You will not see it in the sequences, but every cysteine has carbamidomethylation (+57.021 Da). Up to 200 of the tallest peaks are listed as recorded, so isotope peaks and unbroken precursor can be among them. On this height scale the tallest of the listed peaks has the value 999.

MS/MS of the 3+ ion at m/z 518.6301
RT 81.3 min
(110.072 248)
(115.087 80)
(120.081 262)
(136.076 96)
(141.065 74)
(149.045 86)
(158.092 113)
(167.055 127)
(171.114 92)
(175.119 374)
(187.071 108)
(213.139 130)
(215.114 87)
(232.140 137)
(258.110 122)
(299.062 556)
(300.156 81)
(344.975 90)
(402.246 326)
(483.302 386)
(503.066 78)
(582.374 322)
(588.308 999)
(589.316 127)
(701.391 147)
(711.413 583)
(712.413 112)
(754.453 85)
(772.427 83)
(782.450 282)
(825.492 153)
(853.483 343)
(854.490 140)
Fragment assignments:
* 175.119 = y1+ +R
* 232.140 = y2+ +G
* 402.246 = y4+ +AV
* 588.308 = y6+ +GE
* 701.391 = y7+ +L
* 772.427 = y8+ +A
* 483.302 = b5+
* 582.374 = b6+ +V
* 711.413 = b7+ +E
* 782.450 = b8+ +A
* 853.483 = b9+ +A
* 158.092 = y1-NH3+
* 215.114 = y2-NH3+
* 754.453 = a8+
* 825.492 = a9+
* 171.114 = int(GL)
* 187.071 = int(GE)
* 258.110 = int(GEA)
* 300.156 = int(VEA)
* 589.316 = y6+ 13C
* 712.413 = b7+ 13C
* 854.490 = b9+ 13C
Suggested sequence: RGVGLVEAALGEAVGR
Probability: 99%
Other contenders: -
Chemical formula: C66H116N22O21
Calculated mass: 1552.8685 Da
Precursor mass error: -0.0 ppm
Share of listed intensity explained: 74%
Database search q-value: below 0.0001
Measured neutral mass: 1552.868 Da
Order not shown by the fragments: R1-L5, G11-E12, A13-V14

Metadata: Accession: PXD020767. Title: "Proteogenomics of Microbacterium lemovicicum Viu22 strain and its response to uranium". The sample was sourced from Microbacterium sp. LEw-1055. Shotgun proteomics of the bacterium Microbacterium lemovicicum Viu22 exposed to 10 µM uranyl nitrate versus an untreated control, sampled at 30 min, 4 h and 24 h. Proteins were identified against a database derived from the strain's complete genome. The sample: strain: Viu22. The protease used was trypsin. For these measurements the instrument was Q Exactive HF.